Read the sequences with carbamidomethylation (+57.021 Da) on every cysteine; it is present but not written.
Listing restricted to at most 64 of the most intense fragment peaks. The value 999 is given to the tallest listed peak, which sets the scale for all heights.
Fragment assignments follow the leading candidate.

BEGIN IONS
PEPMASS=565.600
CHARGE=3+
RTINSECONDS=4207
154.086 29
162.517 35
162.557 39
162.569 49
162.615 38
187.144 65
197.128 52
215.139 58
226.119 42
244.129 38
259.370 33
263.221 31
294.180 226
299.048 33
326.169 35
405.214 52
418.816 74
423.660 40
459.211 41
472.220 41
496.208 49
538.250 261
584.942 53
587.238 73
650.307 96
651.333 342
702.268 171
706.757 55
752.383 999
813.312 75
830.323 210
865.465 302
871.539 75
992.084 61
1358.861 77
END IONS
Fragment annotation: IT-28 internal 187.144; IT-18 internal 197.128; IT internal 215.139; b2-18 226.119; b2 244.129; y2 294.180; y5(2+) 326.169; y3-18 405.214; TLDE internal 459.211; b4 472.220; y4 538.250; b5 587.238; y5 651.333; b6 702.268; y6 752.383; b7 830.323; y7 865.465
Shortlist:
1. DKNNDDQITLDEFK: 99%
Modified residues: none; Elemental formula: C71H111N19O29; Theoretical neutral mass: 1693.7795 Da; Backbone bonds with an ion: 9 of 13; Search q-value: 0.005; Observed mass: 1693.778 Da

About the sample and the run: Sample organism: Carassius carassius. The sample: material: brain; extract: phosphopeptides (TiO2 enrichment). Proteins were cut into peptides with trypsin. Instrument for these spectra: Q Exactive.